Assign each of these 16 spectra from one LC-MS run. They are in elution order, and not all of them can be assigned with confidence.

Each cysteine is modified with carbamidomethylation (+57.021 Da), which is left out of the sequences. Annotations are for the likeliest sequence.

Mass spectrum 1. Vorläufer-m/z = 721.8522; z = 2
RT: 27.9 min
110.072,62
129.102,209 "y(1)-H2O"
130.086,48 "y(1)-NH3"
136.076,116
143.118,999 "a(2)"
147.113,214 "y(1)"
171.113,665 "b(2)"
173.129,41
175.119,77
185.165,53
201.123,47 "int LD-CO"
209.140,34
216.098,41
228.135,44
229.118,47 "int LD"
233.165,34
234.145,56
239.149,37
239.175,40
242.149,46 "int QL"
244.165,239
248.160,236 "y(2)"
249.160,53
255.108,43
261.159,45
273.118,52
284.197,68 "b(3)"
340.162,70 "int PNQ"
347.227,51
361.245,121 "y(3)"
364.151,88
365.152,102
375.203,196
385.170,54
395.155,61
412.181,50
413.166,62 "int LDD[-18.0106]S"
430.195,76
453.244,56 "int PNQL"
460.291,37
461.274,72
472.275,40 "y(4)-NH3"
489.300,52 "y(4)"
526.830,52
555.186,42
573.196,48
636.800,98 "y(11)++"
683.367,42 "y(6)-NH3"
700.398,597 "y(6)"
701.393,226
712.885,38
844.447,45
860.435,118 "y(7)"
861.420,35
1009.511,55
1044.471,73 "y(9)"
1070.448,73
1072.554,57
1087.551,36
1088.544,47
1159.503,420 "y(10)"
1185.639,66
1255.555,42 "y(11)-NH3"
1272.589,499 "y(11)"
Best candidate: AVLDD[-18.0106]SCPNQLTK [40%] or AVLDD[-18.0106]SCPNQITK [40%] or AVLD[-18.0106]DSCPNQLTK [10%]

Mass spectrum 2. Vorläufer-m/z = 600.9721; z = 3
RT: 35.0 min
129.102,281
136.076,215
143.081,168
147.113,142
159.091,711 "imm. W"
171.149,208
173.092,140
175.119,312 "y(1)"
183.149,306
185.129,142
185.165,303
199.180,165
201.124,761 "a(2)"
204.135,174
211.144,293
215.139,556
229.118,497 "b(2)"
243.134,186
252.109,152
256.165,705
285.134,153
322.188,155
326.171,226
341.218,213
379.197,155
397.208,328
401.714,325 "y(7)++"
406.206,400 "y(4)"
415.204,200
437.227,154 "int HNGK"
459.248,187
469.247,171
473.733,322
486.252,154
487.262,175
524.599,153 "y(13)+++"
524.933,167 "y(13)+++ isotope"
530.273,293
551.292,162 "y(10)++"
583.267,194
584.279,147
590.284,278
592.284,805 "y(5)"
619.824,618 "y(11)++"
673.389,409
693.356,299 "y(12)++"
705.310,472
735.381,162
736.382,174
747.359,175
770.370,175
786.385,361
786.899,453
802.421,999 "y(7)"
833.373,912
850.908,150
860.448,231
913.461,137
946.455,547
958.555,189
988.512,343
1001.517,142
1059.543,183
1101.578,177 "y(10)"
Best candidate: VEWFHNGKPLWSGSR via the M+1 peak [99%]
Source protein: Titin (PSYICH_LOCUS13344, A0A9P0D1M7); Organism: Psylliodes chrysocephalus

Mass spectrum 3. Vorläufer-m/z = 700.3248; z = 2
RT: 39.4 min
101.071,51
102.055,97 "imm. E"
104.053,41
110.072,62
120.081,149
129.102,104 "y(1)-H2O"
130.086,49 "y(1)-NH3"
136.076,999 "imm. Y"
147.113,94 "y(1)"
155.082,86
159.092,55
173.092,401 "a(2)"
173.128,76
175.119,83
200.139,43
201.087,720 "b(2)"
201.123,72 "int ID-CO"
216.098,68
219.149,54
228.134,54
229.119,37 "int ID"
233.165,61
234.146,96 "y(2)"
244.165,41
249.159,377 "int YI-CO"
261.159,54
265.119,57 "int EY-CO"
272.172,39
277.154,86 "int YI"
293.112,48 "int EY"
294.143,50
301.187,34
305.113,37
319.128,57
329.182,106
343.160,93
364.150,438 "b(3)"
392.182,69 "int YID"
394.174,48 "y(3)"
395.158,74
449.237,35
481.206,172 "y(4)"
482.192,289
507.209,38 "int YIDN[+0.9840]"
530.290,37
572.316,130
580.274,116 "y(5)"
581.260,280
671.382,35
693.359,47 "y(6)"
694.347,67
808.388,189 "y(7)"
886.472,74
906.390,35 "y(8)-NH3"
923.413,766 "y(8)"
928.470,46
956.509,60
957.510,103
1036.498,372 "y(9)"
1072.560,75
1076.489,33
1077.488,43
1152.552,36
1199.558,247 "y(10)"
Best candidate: AEYIDN[+0.9840]IVSCSK [85%] or other [15%]
Error: +1.0 ppm; Source protein: Uncharacterized protein (PSYICH_LOCUS6820, A0A9P0GC37); Organism: Psylliodes chrysocephalus

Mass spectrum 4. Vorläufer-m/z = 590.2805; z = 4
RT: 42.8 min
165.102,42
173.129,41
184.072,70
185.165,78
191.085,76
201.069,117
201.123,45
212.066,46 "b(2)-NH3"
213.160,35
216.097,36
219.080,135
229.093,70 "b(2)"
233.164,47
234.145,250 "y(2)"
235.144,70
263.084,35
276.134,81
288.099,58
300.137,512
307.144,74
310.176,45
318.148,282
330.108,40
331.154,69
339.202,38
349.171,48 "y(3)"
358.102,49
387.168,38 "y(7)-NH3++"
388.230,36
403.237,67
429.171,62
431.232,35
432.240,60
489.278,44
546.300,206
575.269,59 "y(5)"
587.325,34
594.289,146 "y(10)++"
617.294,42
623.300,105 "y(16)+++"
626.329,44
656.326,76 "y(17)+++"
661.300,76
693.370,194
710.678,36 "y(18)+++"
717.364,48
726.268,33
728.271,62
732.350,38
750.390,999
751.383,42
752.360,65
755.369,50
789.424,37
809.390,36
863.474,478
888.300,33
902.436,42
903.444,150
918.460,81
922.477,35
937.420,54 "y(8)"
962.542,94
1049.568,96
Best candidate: NNYVLDHTVDIHFQSPEN[+0.9840]SK [80%] or other [20%]

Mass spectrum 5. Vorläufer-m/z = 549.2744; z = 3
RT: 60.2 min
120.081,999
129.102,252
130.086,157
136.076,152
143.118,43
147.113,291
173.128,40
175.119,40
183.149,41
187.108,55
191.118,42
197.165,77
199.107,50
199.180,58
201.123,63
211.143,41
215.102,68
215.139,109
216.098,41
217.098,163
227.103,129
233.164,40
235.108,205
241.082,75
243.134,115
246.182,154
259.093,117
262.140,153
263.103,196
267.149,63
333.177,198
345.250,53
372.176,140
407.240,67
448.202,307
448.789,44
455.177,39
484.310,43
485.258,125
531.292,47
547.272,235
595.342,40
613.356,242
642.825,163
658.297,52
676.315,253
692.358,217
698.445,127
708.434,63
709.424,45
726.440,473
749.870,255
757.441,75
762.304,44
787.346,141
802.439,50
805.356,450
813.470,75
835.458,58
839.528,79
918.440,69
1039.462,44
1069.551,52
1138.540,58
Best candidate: not identified

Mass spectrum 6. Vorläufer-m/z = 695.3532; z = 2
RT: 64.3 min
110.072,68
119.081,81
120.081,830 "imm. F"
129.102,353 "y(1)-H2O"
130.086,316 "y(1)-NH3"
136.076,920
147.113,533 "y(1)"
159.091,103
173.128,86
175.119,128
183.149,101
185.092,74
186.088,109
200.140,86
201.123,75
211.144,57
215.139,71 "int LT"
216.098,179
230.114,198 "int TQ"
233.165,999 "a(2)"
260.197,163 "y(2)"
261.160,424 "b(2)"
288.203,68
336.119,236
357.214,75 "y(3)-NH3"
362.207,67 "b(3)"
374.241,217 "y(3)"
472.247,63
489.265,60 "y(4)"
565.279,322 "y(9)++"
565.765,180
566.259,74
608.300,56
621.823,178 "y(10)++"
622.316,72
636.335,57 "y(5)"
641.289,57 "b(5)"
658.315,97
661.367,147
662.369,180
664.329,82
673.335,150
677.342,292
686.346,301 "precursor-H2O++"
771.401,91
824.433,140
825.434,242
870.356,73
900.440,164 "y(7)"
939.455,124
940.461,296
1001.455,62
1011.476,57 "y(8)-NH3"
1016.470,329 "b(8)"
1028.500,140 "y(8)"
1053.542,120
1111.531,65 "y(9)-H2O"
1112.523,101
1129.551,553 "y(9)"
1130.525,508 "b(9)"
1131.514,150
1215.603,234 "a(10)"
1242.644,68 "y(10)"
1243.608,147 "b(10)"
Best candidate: FLTQEIFDNLK + a sodium ion in place of a proton (+21.982 Da) (site open) [90%]
Source protein: arginine kinase (PSYICH_LOCUS4145, A0A9P0CNS8); Organism: Psylliodes chrysocephalus

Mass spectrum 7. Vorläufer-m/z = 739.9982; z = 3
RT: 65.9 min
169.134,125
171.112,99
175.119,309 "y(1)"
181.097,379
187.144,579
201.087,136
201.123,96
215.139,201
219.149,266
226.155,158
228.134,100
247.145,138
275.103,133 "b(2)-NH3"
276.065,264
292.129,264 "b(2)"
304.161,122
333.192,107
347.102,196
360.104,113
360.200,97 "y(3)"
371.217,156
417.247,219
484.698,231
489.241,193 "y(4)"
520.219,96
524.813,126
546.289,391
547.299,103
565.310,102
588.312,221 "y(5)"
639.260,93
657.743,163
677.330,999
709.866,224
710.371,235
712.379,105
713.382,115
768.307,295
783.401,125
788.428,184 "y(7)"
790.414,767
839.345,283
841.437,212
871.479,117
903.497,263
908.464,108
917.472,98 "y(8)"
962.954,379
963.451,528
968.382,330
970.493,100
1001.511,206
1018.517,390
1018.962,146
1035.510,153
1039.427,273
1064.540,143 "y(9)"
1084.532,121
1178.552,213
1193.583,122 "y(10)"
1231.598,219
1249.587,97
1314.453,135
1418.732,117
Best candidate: YQN[+0.9840]EDFPQEFESLVEQGR via the M+2 peak [70%] or YQNEDFPQ[+0.9840]EFESLVEQGR via the M+2 peak [15%] or other [15%]
Source protein: Uncharacterized protein (PSYICH_LOCUS2143, A0A9P0CI49); Organism: Psylliodes chrysocephalus

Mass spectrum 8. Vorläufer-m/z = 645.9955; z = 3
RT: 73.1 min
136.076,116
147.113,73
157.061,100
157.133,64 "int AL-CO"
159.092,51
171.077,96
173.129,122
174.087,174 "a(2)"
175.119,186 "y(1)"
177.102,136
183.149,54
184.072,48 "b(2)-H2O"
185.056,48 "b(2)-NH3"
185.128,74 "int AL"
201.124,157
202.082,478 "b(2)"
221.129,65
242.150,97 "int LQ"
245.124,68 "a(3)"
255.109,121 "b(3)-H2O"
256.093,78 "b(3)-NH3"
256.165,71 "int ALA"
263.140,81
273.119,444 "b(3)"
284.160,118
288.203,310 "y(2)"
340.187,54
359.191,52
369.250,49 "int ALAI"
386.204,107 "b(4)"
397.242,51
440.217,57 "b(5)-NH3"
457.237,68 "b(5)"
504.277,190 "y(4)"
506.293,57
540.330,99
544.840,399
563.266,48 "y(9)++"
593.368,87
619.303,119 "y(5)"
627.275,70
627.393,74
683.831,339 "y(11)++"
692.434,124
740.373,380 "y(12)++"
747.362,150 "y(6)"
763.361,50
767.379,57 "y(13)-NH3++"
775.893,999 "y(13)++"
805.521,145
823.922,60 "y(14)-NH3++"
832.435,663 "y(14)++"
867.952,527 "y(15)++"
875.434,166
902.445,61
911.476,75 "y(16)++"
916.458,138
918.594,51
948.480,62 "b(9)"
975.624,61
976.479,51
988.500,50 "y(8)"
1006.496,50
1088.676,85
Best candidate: NSALAILQDIQQDSEIR and a sodium ion in place of a proton (+21.982 Da), position not fixed by the fragments [90%]
Source protein: Apolipophorin (PSYICH_LOCUS3168, A0A9P0CET2); Organism: Psylliodes chrysocephalus

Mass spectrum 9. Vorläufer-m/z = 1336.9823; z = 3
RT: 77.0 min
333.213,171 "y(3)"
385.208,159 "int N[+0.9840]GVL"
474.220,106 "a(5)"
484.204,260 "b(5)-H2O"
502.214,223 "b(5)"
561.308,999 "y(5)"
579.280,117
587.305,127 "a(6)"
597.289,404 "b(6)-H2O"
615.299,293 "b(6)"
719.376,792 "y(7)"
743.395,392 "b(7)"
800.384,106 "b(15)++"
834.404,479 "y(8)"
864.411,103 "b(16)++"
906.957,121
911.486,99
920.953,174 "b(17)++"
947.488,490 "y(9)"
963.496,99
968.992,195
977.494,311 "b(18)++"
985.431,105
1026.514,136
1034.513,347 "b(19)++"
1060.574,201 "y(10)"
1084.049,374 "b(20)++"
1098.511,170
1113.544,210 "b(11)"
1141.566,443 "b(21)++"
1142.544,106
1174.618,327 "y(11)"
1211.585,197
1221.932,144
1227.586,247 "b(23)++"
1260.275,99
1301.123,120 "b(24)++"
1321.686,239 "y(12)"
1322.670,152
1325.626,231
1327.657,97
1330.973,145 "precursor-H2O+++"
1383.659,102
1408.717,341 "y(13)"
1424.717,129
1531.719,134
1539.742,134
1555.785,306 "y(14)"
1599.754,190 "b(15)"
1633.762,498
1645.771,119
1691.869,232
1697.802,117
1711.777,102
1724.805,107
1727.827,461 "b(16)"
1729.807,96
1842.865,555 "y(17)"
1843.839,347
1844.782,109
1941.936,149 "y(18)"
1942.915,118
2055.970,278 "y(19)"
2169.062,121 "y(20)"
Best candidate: TEN[+0.9840]GVLKPGTDKENDQLLNVDGDFSFNLLDGTPMSVK [90%]
Error: -1.5 ppm; Source protein: Uncharacterized protein (PSYICH_LOCUS6101, A0A9P0CME9); Organism: Psylliodes chrysocephalus

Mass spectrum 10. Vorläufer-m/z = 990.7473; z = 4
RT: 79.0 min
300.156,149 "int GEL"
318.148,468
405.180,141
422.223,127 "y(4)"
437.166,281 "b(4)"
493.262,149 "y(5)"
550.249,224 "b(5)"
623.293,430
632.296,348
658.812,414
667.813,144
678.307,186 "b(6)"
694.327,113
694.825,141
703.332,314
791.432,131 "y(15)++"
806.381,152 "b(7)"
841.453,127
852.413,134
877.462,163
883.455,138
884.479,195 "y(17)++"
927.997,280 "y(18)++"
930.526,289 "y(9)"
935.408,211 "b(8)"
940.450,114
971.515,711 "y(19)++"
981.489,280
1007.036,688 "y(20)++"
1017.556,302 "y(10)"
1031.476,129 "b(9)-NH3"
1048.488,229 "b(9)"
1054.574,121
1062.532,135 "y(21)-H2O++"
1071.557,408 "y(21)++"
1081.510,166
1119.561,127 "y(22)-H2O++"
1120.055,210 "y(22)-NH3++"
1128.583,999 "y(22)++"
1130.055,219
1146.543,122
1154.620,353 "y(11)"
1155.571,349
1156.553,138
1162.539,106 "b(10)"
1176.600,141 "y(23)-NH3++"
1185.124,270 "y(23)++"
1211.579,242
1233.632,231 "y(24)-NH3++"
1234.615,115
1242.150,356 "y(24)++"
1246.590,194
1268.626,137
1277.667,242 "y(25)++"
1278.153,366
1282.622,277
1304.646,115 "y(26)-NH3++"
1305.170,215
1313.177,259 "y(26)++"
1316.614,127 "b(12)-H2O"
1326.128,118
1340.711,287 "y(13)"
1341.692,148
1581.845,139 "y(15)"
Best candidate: SYGELQQELNTAAANLNEASSSVLQSVHSPVQLASTSK via the M+1 peak [98%]
Source protein: Talin-2 (PSYICH_LOCUS14856, A0A9P0D632); Organism: Psylliodes chrysocephalus

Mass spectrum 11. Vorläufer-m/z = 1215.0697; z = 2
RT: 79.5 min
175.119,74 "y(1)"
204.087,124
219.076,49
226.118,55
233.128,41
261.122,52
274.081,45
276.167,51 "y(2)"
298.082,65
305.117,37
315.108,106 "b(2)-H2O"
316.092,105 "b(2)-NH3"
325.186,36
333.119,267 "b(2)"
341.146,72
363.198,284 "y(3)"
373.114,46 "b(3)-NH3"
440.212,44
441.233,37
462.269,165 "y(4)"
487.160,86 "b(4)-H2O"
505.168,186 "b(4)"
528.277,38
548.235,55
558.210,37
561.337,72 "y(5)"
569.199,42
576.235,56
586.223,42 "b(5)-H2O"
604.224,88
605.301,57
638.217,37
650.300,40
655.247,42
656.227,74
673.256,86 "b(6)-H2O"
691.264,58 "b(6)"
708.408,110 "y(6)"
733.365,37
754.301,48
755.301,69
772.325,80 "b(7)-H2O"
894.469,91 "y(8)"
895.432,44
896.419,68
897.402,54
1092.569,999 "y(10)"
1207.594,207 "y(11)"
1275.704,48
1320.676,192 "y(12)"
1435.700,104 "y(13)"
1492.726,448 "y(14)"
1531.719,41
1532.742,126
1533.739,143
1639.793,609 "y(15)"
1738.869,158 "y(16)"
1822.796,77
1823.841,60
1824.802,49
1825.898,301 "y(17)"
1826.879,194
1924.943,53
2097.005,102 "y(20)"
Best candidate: NW[+31.9898]GDVSVFGDLDPTGEFVVSTR [90%]
Error: +2.7 ppm; Source protein: arginine kinase (PSYICH_LOCUS4145, A0A9P0CNS8); Organism: Psylliodes chrysocephalus

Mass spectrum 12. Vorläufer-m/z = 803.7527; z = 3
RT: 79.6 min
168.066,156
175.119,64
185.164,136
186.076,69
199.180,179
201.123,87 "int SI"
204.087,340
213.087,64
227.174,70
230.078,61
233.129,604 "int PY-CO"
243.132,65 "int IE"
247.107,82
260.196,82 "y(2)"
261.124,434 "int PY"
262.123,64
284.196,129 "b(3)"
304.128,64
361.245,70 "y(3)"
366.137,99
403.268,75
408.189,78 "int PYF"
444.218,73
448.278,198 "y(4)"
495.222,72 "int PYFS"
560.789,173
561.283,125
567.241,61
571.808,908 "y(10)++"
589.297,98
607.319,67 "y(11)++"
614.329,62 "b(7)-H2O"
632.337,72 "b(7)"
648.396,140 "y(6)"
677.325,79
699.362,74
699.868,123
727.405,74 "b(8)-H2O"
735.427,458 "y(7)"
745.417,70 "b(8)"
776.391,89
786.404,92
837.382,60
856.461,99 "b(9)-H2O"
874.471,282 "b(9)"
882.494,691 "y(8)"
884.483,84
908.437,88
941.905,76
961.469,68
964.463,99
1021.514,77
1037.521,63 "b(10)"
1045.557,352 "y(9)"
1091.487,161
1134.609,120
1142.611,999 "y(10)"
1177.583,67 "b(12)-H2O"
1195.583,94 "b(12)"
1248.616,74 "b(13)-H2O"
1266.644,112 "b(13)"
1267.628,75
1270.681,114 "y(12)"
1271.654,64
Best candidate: IGIFGGSIEYTGAPYFSSISTLK via the M+1 peak [99%]
Source protein: ATP-dependent (S)-NAD(P)H-hydrate dehydratase (PSYICH_LOCUS6230, A0A9P0CNA4); Organism: Psylliodes chrysocephalus

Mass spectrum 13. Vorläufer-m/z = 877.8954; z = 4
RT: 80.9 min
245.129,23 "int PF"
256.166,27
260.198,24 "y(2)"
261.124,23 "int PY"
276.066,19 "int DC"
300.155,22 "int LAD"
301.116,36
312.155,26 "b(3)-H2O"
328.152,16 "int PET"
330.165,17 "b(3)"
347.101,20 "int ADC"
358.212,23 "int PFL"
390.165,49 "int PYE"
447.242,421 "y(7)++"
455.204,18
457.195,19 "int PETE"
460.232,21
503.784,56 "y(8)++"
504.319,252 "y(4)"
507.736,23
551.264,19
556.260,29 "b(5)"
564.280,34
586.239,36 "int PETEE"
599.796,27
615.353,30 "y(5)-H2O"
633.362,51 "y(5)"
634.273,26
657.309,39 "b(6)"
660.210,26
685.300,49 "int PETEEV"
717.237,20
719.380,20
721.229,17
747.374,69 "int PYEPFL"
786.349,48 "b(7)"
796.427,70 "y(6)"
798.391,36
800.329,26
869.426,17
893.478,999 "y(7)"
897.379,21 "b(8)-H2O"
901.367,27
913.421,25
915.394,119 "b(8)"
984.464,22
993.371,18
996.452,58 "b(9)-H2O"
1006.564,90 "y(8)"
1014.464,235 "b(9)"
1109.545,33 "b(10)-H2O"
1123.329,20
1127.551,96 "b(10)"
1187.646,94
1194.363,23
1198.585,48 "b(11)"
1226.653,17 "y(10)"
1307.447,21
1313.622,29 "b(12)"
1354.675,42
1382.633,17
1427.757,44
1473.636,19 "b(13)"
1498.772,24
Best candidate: LTDPETEEVLADCM[+15.9949]GQEDDDGYIPYEPFLK via the M+3 peak [90%]
Source protein: Myosin light chain alkali (PSYICH_LOCUS12988, A0A9P0GK47); Organism: Psylliodes chrysocephalus

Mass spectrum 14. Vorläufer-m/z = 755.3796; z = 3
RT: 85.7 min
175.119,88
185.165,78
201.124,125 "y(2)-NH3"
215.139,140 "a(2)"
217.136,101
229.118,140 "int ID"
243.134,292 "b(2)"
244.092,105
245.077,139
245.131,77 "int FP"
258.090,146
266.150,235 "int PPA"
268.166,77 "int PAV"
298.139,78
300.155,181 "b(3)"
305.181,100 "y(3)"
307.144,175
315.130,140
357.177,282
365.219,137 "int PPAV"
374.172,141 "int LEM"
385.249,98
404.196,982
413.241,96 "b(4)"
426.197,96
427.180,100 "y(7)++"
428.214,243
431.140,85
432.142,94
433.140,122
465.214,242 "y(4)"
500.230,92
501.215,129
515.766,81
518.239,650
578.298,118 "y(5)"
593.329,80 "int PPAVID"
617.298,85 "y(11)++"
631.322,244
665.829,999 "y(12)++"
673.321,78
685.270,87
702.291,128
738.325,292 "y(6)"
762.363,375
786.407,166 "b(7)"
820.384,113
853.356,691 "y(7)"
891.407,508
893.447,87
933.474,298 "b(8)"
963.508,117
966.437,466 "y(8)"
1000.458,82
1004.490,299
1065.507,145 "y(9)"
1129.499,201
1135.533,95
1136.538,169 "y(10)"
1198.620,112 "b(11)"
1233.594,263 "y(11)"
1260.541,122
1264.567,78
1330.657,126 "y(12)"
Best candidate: LEGLLEMFPPAVIDCICSAK via the M+1 peak [99%]
Source protein: Mitochondrial import receptor subunit TOM22 homolog (PSYICH_LOCUS8364, A0A9P0GCE6); Organism: Psylliodes chrysocephalus

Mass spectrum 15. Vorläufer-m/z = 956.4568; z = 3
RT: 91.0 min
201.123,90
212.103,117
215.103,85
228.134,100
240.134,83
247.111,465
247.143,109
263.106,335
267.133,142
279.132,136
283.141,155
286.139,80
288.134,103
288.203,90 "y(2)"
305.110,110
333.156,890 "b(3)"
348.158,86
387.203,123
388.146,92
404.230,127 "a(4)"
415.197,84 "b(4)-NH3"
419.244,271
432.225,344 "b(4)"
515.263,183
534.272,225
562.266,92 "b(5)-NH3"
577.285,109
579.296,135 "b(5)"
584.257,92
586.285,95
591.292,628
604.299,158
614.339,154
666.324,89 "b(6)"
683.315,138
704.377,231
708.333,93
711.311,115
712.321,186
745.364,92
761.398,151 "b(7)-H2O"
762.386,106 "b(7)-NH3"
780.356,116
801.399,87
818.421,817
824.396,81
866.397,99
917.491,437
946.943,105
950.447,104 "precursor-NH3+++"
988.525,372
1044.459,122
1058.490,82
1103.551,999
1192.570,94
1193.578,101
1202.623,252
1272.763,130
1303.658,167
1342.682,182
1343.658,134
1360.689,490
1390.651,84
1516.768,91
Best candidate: ANFVFSIYDFEGVGTVDAVN[+0.9840]LGDM[+15.9949]LR via the M+1 peak [55%] or other [45%]

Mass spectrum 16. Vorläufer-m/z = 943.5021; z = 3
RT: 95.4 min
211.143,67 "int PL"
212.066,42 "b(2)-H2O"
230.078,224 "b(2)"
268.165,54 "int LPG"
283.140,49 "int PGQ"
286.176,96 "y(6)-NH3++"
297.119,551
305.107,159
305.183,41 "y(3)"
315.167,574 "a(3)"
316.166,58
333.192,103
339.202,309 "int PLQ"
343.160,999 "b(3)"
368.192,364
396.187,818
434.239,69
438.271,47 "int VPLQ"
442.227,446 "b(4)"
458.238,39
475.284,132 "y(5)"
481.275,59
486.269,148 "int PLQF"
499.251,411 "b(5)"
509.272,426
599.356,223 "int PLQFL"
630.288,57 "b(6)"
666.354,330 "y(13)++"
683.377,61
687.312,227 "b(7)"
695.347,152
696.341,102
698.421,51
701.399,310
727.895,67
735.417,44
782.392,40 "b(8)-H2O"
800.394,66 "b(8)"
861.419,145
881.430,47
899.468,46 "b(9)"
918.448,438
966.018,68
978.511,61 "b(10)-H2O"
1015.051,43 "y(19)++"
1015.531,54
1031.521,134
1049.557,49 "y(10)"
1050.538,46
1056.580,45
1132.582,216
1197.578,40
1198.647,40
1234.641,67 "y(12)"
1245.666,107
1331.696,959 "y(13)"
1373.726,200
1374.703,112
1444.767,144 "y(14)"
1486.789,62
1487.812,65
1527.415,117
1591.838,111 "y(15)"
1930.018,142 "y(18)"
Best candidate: [+27.9949]-SNLVGMGIVPLQFLPGQNAEFLGLTGK [90%]
Error: -3.5 ppm; Source protein: Cytoplasmic aconitate hydratase (PSYICH_LOCUS13773, A0A9P0DBD9); Organism: Psylliodes chrysocephalus

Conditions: The sample was obtained from Psylliodes chrysocephalus. Recorded for this sample: material: whole body, adult females (pool of 4). Enzyme: trypsin. Acquisition details: instrument Q Exactive, fragmentation HCD.